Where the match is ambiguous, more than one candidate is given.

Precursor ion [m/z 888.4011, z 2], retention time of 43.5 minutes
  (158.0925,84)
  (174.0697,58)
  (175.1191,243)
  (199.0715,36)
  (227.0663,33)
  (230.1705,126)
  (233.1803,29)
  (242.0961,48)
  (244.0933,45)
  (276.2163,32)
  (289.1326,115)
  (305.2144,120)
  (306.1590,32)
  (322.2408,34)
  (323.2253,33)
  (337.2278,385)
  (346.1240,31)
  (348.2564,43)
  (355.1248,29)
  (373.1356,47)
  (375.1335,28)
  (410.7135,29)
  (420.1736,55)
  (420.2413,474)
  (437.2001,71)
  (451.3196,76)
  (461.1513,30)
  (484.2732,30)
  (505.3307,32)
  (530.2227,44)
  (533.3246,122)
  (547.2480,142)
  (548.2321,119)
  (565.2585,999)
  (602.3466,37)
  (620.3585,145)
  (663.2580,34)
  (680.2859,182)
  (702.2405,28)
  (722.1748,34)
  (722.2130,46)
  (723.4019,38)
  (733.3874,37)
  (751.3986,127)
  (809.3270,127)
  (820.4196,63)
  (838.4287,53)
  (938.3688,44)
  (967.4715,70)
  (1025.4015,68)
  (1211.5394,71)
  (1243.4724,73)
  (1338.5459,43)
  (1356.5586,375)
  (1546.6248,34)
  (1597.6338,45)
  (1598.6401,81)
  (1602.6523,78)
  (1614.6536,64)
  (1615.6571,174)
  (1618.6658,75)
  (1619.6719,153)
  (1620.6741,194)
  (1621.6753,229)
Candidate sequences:
* [+304.2071]-DLSMSEEDQMMR: very high
PTMs: a TMTpro tag on the N-terminus | Calculated monoisotopic mass: 1774.7860 Da | Error: +0.9 ppm | Explained intensity: 66% | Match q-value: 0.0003
Peak labels: y1+ 175.1191, y2+ 306.1590, y3+ 437.2001, y4+ 565.2585, y5+ 680.2859, y6+ 809.3270, y7+ 938.3688, y8+ 1025.4015, y10+ 1243.4724, y11+ 1356.5586, b1+ 420.2413, b2+ 533.3246, b3+ 620.3585, b4+ 751.3986, b5+ 838.4287, b6+ 967.4715, b8+ 1211.5394, y1-NH3+ 158.0925, y2-NH3+ 289.1326, y3-NH3+ 420.1736, y4-H2O+ 547.2480, y4-NH3+ 548.2321, y5-NH3+ 663.2580, y11-H2O+ 1338.5459, b3-H2O+ 602.3466, b4-H2O+ 733.3874, b5-H2O+ 820.4196, a2+ 505.3307, a4+ 723.4019, internal-DQ 244.0933, internal-SEE 346.1240, internal-EDQ-H2O 355.1248, internal-EDQ 373.1356, internal-DQM 375.1335, internal-SEED 461.1513, whole tag 305.2144

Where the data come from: Species of origin: Rattus norvegicus. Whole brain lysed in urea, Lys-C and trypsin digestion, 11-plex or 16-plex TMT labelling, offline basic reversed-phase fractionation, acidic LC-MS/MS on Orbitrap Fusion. Experimental condition: material: whole brain. Proteolysis: trypsin. Acquisition details: instrument Orbitrap Fusion, fragmentation HCD.